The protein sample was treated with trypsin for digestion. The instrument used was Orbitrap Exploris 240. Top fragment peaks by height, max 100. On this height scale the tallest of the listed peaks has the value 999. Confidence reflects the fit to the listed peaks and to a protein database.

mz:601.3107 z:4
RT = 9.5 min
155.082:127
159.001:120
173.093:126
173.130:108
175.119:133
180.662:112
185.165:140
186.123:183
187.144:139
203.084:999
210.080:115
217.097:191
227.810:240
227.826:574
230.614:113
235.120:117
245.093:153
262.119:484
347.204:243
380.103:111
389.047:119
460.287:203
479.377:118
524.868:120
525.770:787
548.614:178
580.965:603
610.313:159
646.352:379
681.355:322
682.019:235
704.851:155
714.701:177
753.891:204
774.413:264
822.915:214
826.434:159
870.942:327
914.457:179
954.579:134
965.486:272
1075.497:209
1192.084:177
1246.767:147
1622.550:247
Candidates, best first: {"FNVLTSPHVNKDARDQYEIR": "90%"}
Backbone bonds with an ion: 8 of 19
Observed mass: 2401.214 Da
Stretches of unproven order: F1-N2, L4-T5, V9-D12, A13-I19
Assigned peaks: y1 +R (175.119), y8^2 (525.770), y12^2 (753.891), y13^3 +H (548.614), y14^2 +P (870.942), y14^3 (580.965), y15^2 +S (914.457), y17^3 +LT (681.355), b2 +FN (262.119), b2-17 (245.093)